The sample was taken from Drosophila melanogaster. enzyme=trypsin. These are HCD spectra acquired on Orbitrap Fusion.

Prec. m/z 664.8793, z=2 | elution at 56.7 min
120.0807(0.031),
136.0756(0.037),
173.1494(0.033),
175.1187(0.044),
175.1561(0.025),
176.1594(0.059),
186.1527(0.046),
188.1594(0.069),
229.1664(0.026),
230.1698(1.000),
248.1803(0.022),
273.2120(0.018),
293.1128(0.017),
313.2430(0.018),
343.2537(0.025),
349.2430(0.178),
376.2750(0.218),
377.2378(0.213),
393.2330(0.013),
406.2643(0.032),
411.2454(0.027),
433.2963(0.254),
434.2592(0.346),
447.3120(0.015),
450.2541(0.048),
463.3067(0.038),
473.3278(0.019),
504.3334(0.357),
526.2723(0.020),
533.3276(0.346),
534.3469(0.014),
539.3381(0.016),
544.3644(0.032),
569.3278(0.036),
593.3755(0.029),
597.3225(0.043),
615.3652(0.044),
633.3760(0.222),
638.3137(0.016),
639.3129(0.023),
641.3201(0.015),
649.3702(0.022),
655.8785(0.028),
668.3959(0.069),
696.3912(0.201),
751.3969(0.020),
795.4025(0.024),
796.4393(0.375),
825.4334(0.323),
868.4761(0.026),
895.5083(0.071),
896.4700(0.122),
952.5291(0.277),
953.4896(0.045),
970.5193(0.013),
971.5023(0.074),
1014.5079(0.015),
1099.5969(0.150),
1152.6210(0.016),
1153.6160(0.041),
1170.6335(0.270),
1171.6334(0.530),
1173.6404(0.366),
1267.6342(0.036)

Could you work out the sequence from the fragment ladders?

Precursor m/z = 664.8793, charge = 2+, neutral mass = 1327.744 Da.

y ions, from the C-terminus, starting at water plus a proton (19.018):
y1 376.2750: +357.2572 = K(+229.16)
y2 433.2963: +57.0213 = G
y3 504.3334: +71.0371 = A
y4 633.3760: +129.0426 = E
y5 796.4393: +163.0633 = Y
y6 895.5083: +99.0690 = V
y7 952.5291: +57.0208 = G
Mass difference, last y ion to MH+: 376.22 = F with the terminal +229.16

b ladder, read from the N-terminal end, beginning with a proton (1.007):
b1 377.2378: +376.2305 = F with the terminal +229.16
b2 434.2592: +57.0214 = G
b3 533.3276: +99.0684 = V
b4 696.3912: +163.0636 = Y
b5 825.4334: +129.0422 = E
b6 896.4700: +71.0366 = A
b7 953.4896: +57.0196 = G
Gap from the last b ion to MH+ - H2O: 357.25 = K(+229.16)

Record: peptide [TMT6plex]-FGVYEAGK[TMT6plex], matched; mass 1327.754 Da, calculated.

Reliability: 0.90
Matched peaks: 120.08 = imm F; 136.08 = imm Y; 230.17 = whole tag; 293.11 = int. YE; 349.24 = a_1; 376.28 = y_1; 377.24 = b_1; 406.26 = a_2; 433.30 = y_2; 434.26 = b_2; 504.33 = y_3; 533.33 = b_3; 615.37 = y_4-18; 633.38 = y_4; 655.88 = precursor-18^2; 668.40 = a_4; 696.39 = b_4; 796.44 = y_5; 825.43 = b_5; 868.48 = a_6; 895.51 = y_6; 896.47 = b_6; 952.53 = y_7; 953.49 = b_7